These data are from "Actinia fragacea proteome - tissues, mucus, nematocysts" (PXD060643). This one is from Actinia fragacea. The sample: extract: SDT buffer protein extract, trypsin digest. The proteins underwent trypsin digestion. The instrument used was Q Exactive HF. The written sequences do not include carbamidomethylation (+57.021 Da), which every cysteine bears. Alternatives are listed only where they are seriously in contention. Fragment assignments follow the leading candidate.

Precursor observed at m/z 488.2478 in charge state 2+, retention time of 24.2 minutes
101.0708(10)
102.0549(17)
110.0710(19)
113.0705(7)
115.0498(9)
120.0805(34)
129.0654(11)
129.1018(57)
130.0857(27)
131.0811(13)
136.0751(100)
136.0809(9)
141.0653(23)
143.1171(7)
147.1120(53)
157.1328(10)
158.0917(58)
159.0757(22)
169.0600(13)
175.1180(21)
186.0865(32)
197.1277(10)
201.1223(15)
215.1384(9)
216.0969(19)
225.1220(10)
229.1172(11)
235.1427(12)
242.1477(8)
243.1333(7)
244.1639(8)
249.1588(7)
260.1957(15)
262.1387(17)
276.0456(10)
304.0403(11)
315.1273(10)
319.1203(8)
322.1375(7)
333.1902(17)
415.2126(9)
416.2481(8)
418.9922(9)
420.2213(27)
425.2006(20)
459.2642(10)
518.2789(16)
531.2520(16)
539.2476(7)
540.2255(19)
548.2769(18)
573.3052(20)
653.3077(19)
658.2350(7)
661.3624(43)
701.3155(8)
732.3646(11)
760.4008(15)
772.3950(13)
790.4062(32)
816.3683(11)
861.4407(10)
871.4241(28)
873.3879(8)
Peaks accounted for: {"y1 +K": 147.1120, "y2 +W": 333.1902, "y3 +S": 420.2213, "y4 +Q": 548.2769, "y5 +L": 661.3624, "y6 +E": 790.4062, "y7 +A": 861.4407, "b2 +NA": 186.0865, "b3 +E": 315.1273, "y1-H2O": 129.1018, "y1-NH3": 130.0857, "y4-NH3": 531.2520, "y6-H2O": 772.3950, "b2-NH3": 169.0600, "b5-NH3": 539.2476, "a2": 158.0917, "immonium Q": 101.0708, "immonium E": 102.0549}
Candidate peptides:
1. NAELQSWK (confidence 0.99)
Modified residues: none | Formula: C43H66N12O14 | Precursor error: -1.1 ppm | Explained intensity: 40% | Bonds covered: 7 of 7 | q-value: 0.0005 | Precursor neutral mass: 974.481 Da | Stretches of unproven order: none